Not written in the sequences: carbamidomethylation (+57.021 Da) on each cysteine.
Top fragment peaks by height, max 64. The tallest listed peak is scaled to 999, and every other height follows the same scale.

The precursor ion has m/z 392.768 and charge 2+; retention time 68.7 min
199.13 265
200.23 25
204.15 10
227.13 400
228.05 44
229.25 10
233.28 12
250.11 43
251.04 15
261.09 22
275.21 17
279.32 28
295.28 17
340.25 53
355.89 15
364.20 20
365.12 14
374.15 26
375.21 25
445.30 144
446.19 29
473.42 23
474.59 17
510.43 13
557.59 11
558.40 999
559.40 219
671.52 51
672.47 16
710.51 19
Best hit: ILIGIAGK (99%)
Calculated monoisotopic mass: 783.5218 Da; Precursor neutral mass: 783.521 Da
Interpreted peaks: 204.15 y2; 275.21 y3; 445.30 y5; 558.40 y6; 671.52 y7; 227.13 b2; 340.25 b3; 510.43 b5; 199.13 a2; 446.19 y5+i; 559.40 y6+i; 672.47 y7+i

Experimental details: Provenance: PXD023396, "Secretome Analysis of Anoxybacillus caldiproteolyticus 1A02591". organism=Thermaerobacillus caldiproteolyticus. Sample details: strain: 1A02591; material: culture supernatant (secretome); medium: casein medium (0.3% casein, 0.2% yeast extract, artificial seawater, pH 7.5); time: 12 h growth at 55°C; extract: TCA/acetone precipitated proteins, trypsin digest; genome: JAEILW000000000. Proteins were digested with trypsin. Mass spectrometer LTQ Orbitrap Elite, fragmentation CID. Low-resolution MS/MS; allow 0.5 m/z on fragment masses.